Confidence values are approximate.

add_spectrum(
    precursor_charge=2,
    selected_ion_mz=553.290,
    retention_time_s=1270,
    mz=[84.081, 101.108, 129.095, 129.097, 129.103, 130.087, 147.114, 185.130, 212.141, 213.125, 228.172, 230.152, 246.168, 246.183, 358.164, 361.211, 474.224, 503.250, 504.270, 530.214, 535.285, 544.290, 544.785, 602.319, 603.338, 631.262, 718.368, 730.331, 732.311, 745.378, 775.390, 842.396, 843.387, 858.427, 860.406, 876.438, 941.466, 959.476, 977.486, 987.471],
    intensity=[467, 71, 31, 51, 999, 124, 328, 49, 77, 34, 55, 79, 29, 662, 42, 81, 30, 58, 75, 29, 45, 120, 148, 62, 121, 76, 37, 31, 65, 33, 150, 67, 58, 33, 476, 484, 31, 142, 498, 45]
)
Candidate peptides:
1) KTTGDVE(+14.02)DVK (prob. 0.90)
Theoretical neutral mass: 1104.5663 Da
Bonds covered: 9 of 9
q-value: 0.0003
Fragment ions: 84.08 imm(K-NH3), 101.11 a1, 129.10 y1-H2O, 130.09 y1-NH3, 147.11 y1, 212.14 b2-H2O, 213.13 b2-NH3, 228.17 y2-H2O, 230.15 b2, 246.18 y2, 358.16 internal-DVE(+14.02), 361.21 y3, 503.25 b5, 504.27 y4, 544.29 precursor-H2O(2+), 544.79 precursor-NH3(2+), 602.32 b6, 603.34 y5, 718.37 y6, 745.38 b7, 775.39 y7, 842.40 b8-H2O, 843.39 b8-NH3, 858.43 y8-H2O, 860.41 b8, 876.44 y8, 941.47 b9-H2O, 959.48 b9, 977.49 y9

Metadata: The biological source of the sample is Prevotella intermedia ATCC 25611 = DSM 20706. Recorded for this sample: strain: ATCC 25611. The enzyme used for digestion was trypsin. Measured on Orbitrap Fusion Lumos.